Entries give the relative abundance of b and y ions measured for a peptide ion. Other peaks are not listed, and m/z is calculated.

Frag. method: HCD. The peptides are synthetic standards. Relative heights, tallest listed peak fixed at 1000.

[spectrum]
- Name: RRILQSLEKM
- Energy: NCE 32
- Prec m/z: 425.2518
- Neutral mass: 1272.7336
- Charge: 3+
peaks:
150.058 | 410 = y_1
270.192 | 30 = b_4²⁺
278.153 | 120 = y_2
334.222 | 80 = b_5²⁺
377.738 | 470 = b_6²⁺
434.280 | 360 = b_7²⁺
498.801 | 1000 = b_8²⁺
539.378 | 30 = b_4
562.849 | 470 = b_9²⁺
867.552 | 30 = b_7

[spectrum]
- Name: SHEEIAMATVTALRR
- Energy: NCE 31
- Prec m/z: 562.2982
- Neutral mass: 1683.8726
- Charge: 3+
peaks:
166.114 | 20 = y_2²⁺
175.119 | 80 = y_1
225.098 | 640 = b_2
308.698 | 10 = y_5²⁺
354.141 | 140 = b_3
408.756 | 10 = y_7²⁺
444.275 | 20 = y_8²⁺
483.183 | 60 = b_4
509.795 | 50 = y_9²⁺
515.341 | 10 = y_4
545.313 | 190 = y_10²⁺
596.267 | 30 = b_5
601.856 | 180 = y_11²⁺
616.389 | 30 = y_5
666.377 | 360 = y_12²⁺
730.898 | 1000 = y_13²⁺
755.888 | 10 = b_14²⁺
798.345 | 10 = b_7

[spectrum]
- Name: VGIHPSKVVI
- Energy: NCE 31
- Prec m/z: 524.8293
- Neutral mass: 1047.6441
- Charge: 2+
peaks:
132.102 | 230 = y_1
157.097 | 60 = b_2
231.170 | 610 = y_2
270.181 | 30 = b_3
360.214 | 140 = b_7²⁺
390.242 | 560 = y_7²⁺
407.240 | 1000 = b_4
409.748 | 670 = b_8²⁺
458.334 | 50 = y_4
459.282 | 700 = b_9²⁺
475.295 | 120 = y_9²⁺
504.293 | 40 = b_5
545.366 | 50 = y_5
591.325 | 60 = b_6
642.419 | 690 = y_6
719.420 | 680 = b_7
779.477 | 130 = y_7
818.488 | 840 = b_8
917.557 | 200 = b_9

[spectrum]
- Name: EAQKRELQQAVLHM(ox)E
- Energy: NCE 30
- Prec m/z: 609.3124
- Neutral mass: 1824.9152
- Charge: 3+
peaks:
201.087 | 143 = b_2
295.096 | 1000 = y_2
428.238 | 143 = b_7²⁺
432.155 | 500 = y_3
492.267 | 214 = b_8²⁺
556.296 | 71 = b_9²⁺
591.815 | 286 = b_10²⁺
641.349 | 357 = b_11²⁺
644.307 | 286 = y_5
685.348 | 214 = y_11²⁺
697.891 | 500 = b_12²⁺
715.344 | 428 = y_6
749.396 | 214 = y_12²⁺
766.421 | 643 = b_13²⁺
813.425 | 357 = y_13²⁺
843.403 | 286 = y_7
848.944 | 357 = y_14²⁺
855.468 | 143 = b_7
983.527 | 143 = b_8

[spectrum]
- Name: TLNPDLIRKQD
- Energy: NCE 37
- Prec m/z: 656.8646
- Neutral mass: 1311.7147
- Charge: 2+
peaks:
134.045 | 50 = y_1
215.139 | 470 = b_2
262.103 | 40 = y_2
329.182 | 90 = b_3
386.737 | 40 = y_6²⁺
390.198 | 40 = y_3
444.251 | 70 = y_7²⁺
492.777 | 460 = y_8²⁺
546.299 | 100 = y_4
549.799 | 120 = y_9²⁺
659.383 | 160 = y_5
772.468 | 420 = y_6
887.495 | 200 = y_7
984.547 | 1000 = y_8
1098.590 | 310 = y_9

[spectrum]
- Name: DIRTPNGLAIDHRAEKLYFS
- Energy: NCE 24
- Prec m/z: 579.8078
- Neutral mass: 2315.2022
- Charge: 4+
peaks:
106.050 | 77 = y_1
377.696 | 77 = b_7²⁺
434.238 | 77 = b_8²⁺
469.756 | 38 = b_9²⁺
483.921 | 115 = y_12³⁺
521.616 | 77 = y_13³⁺
540.623 | 77 = y_14³⁺
575.804 | 1000 = y_9²⁺
633.317 | 115 = y_10²⁺
689.859 | 231 = y_11²⁺
696.704 | 154 = y_18³⁺
697.363 | 77 = b_6
725.378 | 500 = y_12²⁺
754.384 | 154 = b_7
810.431 | 77 = y_14²⁺
867.468 | 38 = b_8

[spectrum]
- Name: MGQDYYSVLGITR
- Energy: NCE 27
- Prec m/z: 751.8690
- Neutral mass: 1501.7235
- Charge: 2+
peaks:
175.119 | 50 = y_1
189.069 | 60 = b_2
276.167 | 200 = y_2
317.128 | 200 = b_3
389.251 | 50 = y_3
432.155 | 280 = b_4
446.272 | 480 = y_4
559.356 | 440 = y_5
595.218 | 130 = b_5
657.838 | 50 = y_11²⁺
658.425 | 210 = y_6
686.349 | 30 = y_12²⁺
745.457 | 880 = y_7
758.281 | 70 = b_6
845.313 | 10 = b_7
908.520 | 1000 = y_8
944.382 | 30 = b_8
1057.466 | 20 = b_9
1071.583 | 480 = y_9
1114.487 | 20 = b_10
1186.610 | 570 = y_10
1227.571 | 20 = b_11
1314.669 | 30 = y_11
1371.690 | 130 = y_12

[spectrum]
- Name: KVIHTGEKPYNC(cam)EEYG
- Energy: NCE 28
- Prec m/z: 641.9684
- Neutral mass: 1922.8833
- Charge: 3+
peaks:
228.171 | 10 = b_2
239.103 | 620 = y_2
341.255 | 40 = b_3
368.145 | 10 = y_3
447.264 | 30 = b_8²⁺
478.314 | 70 = b_4
577.322 | 30 = b_10²⁺
579.361 | 20 = b_5
634.343 | 40 = b_11²⁺
714.359 | 60 = b_12²⁺
765.425 | 30 = b_7
778.880 | 190 = b_13²⁺
843.401 | 1000 = b_14²⁺
893.520 | 20 = b_8
924.933 | 40 = b_15²⁺

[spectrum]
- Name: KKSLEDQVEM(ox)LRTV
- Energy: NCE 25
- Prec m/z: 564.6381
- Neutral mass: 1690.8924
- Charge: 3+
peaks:
118.086 | 50 = y_1
129.102 | 90 = b_2²⁺
219.134 | 120 = y_2
257.197 | 30 = b_2
318.181 | 40 = y_5²⁺
344.229 | 20 = b_3
351.195 | 130 = b_6²⁺
375.235 | 190 = y_3
382.702 | 160 = y_6²⁺
415.224 | 280 = b_7²⁺
432.236 | 160 = y_7²⁺
457.313 | 30 = b_4
464.759 | 520 = b_8²⁺
488.319 | 230 = y_4
496.266 | 80 = y_8²⁺
529.280 | 290 = b_9²⁺
553.779 | 30 = y_9²⁺
586.356 | 100 = b_5
602.798 | 140 = b_10²⁺
635.354 | 440 = y_5
659.340 | 90 = b_11²⁺
701.383 | 180 = b_6
737.390 | 150 = b_12²⁺
764.397 | 1000 = y_6
782.406 | 70 = y_13²⁺
787.914 | 70 = b_13²⁺
829.441 | 230 = b_7
863.466 | 240 = y_7
928.510 | 140 = b_8
991.524 | 30 = y_8
1057.552 | 20 = b_9